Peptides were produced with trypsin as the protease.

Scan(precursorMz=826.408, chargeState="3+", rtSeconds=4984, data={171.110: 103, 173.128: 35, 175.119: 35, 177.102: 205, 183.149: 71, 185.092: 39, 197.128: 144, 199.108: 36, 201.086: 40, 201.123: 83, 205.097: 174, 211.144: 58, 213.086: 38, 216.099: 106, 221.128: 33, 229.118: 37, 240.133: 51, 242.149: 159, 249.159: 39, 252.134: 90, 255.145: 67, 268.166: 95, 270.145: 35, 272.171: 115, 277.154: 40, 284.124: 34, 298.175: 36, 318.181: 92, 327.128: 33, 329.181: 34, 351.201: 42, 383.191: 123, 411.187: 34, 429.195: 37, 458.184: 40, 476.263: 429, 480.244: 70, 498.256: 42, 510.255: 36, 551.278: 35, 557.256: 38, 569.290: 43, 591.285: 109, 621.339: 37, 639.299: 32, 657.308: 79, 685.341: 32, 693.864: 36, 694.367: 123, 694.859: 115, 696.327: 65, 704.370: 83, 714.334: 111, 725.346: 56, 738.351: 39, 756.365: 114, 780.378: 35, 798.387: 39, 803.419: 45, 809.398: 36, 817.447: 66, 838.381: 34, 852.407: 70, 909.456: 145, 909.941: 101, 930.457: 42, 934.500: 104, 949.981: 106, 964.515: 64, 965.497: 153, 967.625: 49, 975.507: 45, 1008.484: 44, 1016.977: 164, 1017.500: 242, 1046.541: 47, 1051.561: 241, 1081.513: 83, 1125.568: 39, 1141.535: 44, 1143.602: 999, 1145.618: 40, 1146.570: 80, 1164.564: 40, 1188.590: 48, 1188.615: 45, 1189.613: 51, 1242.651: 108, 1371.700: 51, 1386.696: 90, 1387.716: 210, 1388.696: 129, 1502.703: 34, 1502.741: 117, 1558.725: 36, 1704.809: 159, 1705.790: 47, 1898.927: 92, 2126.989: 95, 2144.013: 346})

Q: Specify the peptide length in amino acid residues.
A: The peptide has 22 residues.

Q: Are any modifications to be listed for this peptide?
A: Modifications to report: none.

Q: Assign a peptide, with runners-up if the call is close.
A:
- GFIQSQLSDDPTHSFLLDGFPR - 99%

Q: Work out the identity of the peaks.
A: y4 476.26 | y9 1051.56 | a2 177.10 | b2 205.10 | y2 272.17 | y5 591.29 | b3 318.18 | y12 1386.70 | y6 704.37 | y15++ 852.41 | y2-NH3 255.15 | y7 817.45 | y8 964.52 | y10 iso1 1189.61 | y10 1188.62 | y12++ 693.86 | y1 175.12 | int. IQS 329.18 | y12-NH3++ 685.34

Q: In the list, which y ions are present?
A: y1, y2, y4, y5, y6, y7, y8, y9, y10, y12 and y15.